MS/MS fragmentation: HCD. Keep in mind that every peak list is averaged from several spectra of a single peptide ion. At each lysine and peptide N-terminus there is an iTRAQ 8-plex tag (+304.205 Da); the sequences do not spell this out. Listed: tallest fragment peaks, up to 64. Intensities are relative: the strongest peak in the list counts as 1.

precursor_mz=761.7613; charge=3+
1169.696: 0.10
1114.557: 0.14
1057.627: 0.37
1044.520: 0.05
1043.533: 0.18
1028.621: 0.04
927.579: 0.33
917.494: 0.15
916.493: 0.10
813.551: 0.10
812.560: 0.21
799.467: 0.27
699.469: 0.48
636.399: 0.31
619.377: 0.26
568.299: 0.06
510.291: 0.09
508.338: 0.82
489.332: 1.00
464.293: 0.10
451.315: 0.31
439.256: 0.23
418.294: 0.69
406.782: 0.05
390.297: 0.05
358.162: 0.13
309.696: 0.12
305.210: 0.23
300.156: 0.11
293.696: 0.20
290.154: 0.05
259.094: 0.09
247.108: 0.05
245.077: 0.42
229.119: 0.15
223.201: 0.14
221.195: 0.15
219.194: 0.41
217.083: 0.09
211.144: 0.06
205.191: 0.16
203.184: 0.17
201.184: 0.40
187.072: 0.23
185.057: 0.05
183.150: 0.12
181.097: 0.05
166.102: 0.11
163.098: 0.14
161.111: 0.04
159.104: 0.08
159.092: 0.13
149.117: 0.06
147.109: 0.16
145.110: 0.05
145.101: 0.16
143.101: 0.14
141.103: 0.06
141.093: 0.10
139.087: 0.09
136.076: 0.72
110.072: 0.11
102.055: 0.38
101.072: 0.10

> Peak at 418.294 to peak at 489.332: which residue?
For a gap of 71.038, the match is alanine (A), with residue mass 71.037.

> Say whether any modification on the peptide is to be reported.
No, none.

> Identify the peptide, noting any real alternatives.
IAPILDEIADEYQGK 99%

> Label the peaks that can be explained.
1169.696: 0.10 b_8
1114.557: 0.14 y_7
1057.627: 0.37 none
1044.520: 0.05 y_6 M+1
1043.533: 0.18 y_6
1028.621: 0.04 none
927.579: 0.33 b_6
917.494: 0.15 none
916.493: 0.10 none
813.551: 0.10 b_5 M+1
812.560: 0.21 b_5
799.467: 0.27 y_4
699.469: 0.48 b_4
636.399: 0.31 y_3
619.377: 0.26 y_3-NH3
568.299: 0.06 internal-PILDE
510.291: 0.09 none
508.338: 0.82 y_2
489.332: 1.00 b_2
464.293: 0.10 none
451.315: 0.31 y_1
439.256: 0.23 internal-PILD
418.294: 0.69 b_1
406.782: 0.05 none
390.297: 0.05 a_1
358.162: 0.13 internal-LDE
309.696: 0.12 none
305.210: 0.23 cleaved tag
300.156: 0.11 internal-IAD
293.696: 0.20 none
290.154: 0.05 none
259.094: 0.09 none
247.108: 0.05 none
245.077: 0.42 internal-DE
229.119: 0.15 internal-LD
223.201: 0.14 none
221.195: 0.15 none
219.194: 0.41 none
217.083: 0.09 internal-DE-CO
211.144: 0.06 internal-PI
205.191: 0.16 none
203.184: 0.17 none
201.184: 0.40 none
187.072: 0.23 internal-AD
185.057: 0.05 none
183.150: 0.12 internal-PI-CO
181.097: 0.05 none
166.102: 0.11 none
163.098: 0.14 none
161.111: 0.04 none
159.104: 0.08 none
159.092: 0.13 none
149.117: 0.06 none
147.109: 0.16 none
145.110: 0.05 none
145.101: 0.16 none
143.101: 0.14 none
141.103: 0.06 none
141.093: 0.10 none
139.087: 0.09 none
136.076: 0.72 imm Y
110.072: 0.11 none
102.055: 0.38 imm E
101.072: 0.10 imm Q

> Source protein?
Thioredoxin 1 (trxA, P0AA25), residues 39 to 53.

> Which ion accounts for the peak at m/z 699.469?
The identity of the m/z 699.469 peak is b_4: the first 4 residues (IAPI), charge 1+.